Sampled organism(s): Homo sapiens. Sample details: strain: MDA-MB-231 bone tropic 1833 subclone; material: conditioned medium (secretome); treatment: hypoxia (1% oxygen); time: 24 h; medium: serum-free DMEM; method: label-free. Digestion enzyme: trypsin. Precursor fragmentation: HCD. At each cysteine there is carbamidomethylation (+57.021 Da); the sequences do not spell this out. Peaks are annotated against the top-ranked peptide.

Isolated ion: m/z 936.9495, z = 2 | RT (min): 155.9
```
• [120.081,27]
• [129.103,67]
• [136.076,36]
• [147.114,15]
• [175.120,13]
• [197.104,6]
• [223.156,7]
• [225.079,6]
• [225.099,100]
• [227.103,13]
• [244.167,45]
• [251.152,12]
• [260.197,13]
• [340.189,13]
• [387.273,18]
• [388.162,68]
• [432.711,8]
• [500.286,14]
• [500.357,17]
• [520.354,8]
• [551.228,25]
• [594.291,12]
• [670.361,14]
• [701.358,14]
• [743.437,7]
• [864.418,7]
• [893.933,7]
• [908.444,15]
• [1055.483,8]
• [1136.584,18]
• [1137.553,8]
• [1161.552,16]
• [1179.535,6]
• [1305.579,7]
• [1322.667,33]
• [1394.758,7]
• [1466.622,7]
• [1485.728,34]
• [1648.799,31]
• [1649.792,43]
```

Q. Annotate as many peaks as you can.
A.
  225.099 b2
  388.162 b3
  129.103 y1-H2O
  1649.792 y13 isotope
  136.076 immonium Y
  1485.728 y12
  1322.667 y11
  1648.799 y13
  120.081 immonium F
  551.228 b4
  1136.584 y10
  147.114 y1
  260.197 y2
  520.354 y4
  1466.622 b12
  197.104 a2

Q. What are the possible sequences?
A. SHYYWDEDSGLLFLK
Conf.: very high, 99%

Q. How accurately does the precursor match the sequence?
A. Compared with the calculated m/z (936.9438), the error amounts to +6.1 ppm.

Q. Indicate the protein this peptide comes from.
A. Cell migration-inducing and hyaluronan-binding protein (CEMIP, Q8WUJ3), residues 1127 to 1141.

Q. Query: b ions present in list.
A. b2, b3, b4 and b12.